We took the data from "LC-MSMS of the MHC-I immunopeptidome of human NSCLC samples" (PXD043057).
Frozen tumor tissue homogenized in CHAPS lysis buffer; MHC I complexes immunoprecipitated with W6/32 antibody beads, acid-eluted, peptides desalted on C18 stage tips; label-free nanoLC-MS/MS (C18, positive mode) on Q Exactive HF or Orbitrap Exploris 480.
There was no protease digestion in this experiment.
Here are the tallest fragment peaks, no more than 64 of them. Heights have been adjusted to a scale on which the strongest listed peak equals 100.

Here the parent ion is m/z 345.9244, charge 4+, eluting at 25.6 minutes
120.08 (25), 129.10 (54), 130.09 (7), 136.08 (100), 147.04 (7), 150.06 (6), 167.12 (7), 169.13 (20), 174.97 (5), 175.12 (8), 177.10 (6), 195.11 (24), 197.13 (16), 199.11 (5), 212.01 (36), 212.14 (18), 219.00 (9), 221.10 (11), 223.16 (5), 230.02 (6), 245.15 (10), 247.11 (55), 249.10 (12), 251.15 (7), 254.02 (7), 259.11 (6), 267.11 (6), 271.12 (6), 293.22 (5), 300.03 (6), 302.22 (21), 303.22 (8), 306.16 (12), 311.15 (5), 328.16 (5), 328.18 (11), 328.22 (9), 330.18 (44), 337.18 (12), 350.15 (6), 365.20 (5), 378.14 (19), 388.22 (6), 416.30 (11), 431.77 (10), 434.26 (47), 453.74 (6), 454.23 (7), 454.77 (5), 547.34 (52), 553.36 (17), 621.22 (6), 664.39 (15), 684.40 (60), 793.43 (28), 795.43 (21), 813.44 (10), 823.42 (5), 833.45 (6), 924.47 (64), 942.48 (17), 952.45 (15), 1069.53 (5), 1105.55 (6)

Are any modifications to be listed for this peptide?
Yes. Present: oxidation on M2.

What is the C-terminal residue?
M, methionine.

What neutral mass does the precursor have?
Mass (neutral) 1379.668 Da, computed as (m/z − 1.00728) × 4.

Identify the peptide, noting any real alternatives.
KM(ox)YEEHLKRM (very strong, 99%)

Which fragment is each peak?
136.08 (Imm-Y) | 150.06 (y1) | 212.14 (b2-CH4SO) | 259.11 (b2-NH3) | 306.16 (y2) | 434.26 (y3) | 547.34 (y4) | 684.40 (y5) | 795.43 (y6-H2O) | 813.44 (y6) | 924.47 (y7-H2O) | 942.48 (y7) | 1105.55 (y8)

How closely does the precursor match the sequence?
Taking 345.9245 as the calculated m/z, the error equals -0.3 ppm.

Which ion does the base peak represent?
m/z 136.08 is labelled Imm-Y, which refers to the immonium ion of tyrosine.